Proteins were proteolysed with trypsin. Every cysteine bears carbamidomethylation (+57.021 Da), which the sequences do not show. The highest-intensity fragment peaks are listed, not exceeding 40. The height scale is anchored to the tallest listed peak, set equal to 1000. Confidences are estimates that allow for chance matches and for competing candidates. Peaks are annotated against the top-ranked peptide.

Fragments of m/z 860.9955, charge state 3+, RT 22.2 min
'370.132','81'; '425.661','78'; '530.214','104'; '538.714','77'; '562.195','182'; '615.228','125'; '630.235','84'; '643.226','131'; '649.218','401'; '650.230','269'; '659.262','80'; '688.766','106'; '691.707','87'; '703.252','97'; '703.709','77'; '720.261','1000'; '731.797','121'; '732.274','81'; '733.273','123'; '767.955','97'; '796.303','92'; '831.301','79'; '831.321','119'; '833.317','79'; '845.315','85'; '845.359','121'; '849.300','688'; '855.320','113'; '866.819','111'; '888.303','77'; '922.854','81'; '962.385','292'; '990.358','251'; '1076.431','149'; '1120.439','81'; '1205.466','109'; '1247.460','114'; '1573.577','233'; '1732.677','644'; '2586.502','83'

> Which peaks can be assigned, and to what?
530.214 -> y9-17^2, 538.714 -> y9^2, 562.195 -> y4, 643.226 -> b6-18, 649.218 -> y5, 720.261 -> y6, 731.797 -> y12^2, 732.274 -> b7, 796.303 -> y13^2, 831.301 -> y7-18, 849.300 -> y7, 855.320 -> precursor-17^3, 962.385 -> y8, 990.358 -> b9, 1076.431 -> y9, 1205.466 -> y10, 1247.460 -> b11, 1573.577 -> y13-18, 1732.677 -> b15

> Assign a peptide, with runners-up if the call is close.
TEGDEEAEEEQEENLEASGDY[+79.9663]K - 99%

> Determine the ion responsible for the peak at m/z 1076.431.
m/z 1076.431: y9, the last 9 residues (NLEASGDYK), charge 1+.